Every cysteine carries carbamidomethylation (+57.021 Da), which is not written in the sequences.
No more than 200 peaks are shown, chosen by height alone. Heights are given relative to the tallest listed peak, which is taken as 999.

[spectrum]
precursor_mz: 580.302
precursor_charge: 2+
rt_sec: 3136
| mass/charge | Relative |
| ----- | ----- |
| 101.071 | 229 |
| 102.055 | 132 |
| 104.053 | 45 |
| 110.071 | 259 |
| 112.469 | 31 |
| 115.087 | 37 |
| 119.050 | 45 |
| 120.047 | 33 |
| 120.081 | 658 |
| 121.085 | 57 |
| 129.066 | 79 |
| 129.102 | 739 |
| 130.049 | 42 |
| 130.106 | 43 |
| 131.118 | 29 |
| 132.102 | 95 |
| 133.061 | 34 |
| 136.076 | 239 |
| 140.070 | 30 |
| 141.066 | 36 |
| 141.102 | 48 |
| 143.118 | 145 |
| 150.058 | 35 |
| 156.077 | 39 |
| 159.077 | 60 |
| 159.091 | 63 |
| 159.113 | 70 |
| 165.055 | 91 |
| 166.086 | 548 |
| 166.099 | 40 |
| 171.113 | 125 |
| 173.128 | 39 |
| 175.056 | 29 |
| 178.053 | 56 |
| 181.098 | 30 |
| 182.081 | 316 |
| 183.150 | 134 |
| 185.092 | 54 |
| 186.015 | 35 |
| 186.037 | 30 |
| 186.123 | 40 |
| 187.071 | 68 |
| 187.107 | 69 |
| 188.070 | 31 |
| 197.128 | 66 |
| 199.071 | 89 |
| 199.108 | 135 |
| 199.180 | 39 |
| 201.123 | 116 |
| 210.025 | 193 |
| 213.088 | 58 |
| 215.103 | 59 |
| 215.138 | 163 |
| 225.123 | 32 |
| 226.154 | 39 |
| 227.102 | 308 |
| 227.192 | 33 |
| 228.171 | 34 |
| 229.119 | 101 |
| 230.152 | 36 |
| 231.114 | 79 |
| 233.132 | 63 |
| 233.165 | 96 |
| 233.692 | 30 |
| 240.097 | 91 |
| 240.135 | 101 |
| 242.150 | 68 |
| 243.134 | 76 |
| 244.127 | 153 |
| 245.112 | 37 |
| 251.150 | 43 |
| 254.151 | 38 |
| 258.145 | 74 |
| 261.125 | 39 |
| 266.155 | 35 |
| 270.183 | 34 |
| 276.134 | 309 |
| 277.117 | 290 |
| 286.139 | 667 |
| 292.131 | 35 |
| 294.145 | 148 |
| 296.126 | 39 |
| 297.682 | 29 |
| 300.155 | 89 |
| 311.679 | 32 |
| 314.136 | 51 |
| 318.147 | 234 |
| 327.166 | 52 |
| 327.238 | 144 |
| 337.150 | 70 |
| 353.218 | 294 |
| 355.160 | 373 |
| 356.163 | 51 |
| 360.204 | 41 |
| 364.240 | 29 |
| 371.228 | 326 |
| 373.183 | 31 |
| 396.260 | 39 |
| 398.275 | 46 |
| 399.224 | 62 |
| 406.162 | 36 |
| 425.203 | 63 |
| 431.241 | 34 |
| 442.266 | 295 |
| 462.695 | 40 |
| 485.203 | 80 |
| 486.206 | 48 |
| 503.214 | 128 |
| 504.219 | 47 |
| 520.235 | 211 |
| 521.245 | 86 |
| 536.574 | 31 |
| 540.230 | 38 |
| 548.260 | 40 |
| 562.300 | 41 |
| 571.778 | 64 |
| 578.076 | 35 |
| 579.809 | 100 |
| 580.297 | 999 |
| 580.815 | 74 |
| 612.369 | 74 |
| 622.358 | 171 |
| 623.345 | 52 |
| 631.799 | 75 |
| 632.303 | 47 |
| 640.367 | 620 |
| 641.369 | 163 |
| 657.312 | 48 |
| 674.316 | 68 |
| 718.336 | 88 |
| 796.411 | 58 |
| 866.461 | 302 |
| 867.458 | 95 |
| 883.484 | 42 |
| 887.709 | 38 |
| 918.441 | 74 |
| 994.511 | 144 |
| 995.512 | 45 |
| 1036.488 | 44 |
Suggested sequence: KVVDPTPEQF, probability 0.99
Mods: none | Elemental formula: C53H82N12O17 | Monoisotopic mass: 1158.5921 Da | Cleavages seen: 6 of 9
Fragment annotation: y(1) +F = 166.086, y(2) +Q = 294.145, y(4) +PE = 520.235, y(6) +PT = 718.336, b(2) +KV = 228.171, b(3) +V = 327.238, b(4) +D = 442.266, b(6) +PT = 640.367, b(8) +PE = 866.461, b(9) +Q = 994.511, y(2)-18 = 276.134, y(2)-17 = 277.117, y(3)-17 = 406.162, y(4)-17 = 503.214, b(6)-18 = 622.358, b(6)-17 = 623.345, b(6)-18^2 = 311.679, b(7)-18^2 = 360.204, a(6) = 612.369, int DPT-18 = 296.126, int DPT = 314.136, int PEQ-18 = 337.150, int PEQ = 355.160, int PTPE = 425.203, immonium Q = 101.071, immonium E = 102.055, immonium F = 120.081, immonium F M+1 = 121.085, int PEQ M+1 = 356.163, y(4)-17 M+1 = 504.219, b(6) M+1 = 641.369, b(8) M+1 = 867.458, b(9) M+1 = 995.512

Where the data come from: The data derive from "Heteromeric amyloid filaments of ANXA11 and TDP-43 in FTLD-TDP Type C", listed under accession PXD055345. The sample analysed here came from Homo sapiens. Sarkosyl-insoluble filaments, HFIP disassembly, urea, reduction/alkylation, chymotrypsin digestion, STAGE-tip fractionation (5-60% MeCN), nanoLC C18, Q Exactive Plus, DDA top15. Sample conditions: material: prefrontal cortex, sarkosyl-insoluble filament extract; clinical group: FTLD-TDP type C; extract: sarkosyl-insoluble, chymotrypsin digest; fraction: 1. Protein digestion was performed with chymotrypsin. Tandem mass spectra were obtained on Q Exactive Plus by means of HCD fragmentation.